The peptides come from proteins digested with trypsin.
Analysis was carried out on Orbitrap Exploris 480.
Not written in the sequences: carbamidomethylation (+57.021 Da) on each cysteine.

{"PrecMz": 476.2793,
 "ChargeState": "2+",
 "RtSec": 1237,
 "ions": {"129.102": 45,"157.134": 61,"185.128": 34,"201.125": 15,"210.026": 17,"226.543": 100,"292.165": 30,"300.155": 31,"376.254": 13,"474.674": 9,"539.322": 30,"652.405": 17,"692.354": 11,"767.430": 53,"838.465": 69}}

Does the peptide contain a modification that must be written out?
The answer is no.

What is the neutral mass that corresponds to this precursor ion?
Multiplying (m/z − 1.00728) by 2 gives a neutral mass of 950.544 Da.

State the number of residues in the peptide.
Residues: 8.

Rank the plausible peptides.
IADIYKTK - 99%

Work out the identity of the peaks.
129.102 -> y1-H2O, 157.134 -> a2, 185.128 -> b2, 292.165 -> internal YK, 300.155 -> b3, 376.254 -> y3, 539.322 -> y4, 652.405 -> y5, 767.430 -> y6, 838.465 -> y7

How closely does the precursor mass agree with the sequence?
Compared with the calculated m/z (476.2791), the error amounts to +0.4 ppm.

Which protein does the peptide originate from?
Nucleotide-binding protein (CBS1_07560, A0ABX5QSW8), residues 24 to 31.

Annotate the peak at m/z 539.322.
m/z 539.322 is identified as y4, representing the last 4 residues (YKTK), charge 1+.

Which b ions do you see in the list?
b2 and b3.